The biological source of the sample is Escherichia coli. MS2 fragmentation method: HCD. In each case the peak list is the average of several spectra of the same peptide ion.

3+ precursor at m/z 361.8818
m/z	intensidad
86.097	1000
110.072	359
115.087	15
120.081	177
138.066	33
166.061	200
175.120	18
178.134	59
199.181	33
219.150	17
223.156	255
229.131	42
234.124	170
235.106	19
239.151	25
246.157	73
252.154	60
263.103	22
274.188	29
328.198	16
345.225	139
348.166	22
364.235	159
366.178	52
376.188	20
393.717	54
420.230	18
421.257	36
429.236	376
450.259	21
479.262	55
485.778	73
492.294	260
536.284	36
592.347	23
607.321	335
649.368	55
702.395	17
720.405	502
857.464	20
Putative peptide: LLHIDFVRA [99%]
Calculated mass: 1082.6237 Da
Explained intensity: 77%
Cleavages seen: 7 of 8
Peaks accounted for: 246.157 = y(2); 345.225 = y(3); 492.294 = y(4); 607.321 = y(5); 720.405 = y(6); 857.464 = y(7); 429.236 = y(7)++; 485.778 = y(8)++; 364.235 = b(3); 592.347 = b(5); 229.131 = y(2)-NH3; 328.198 = y(3)-NH3; 702.395 = y(6)-H2O; 420.230 = y(7)-H2O++; 199.181 = a(2); 235.106 = internal DF-CO; 263.103 = internal DF; 366.178 = internal HID; 376.188 = internal IDF; 479.262 = internal LHID; 86.097 = imm L/I; 110.072 = imm H; 120.081 = imm F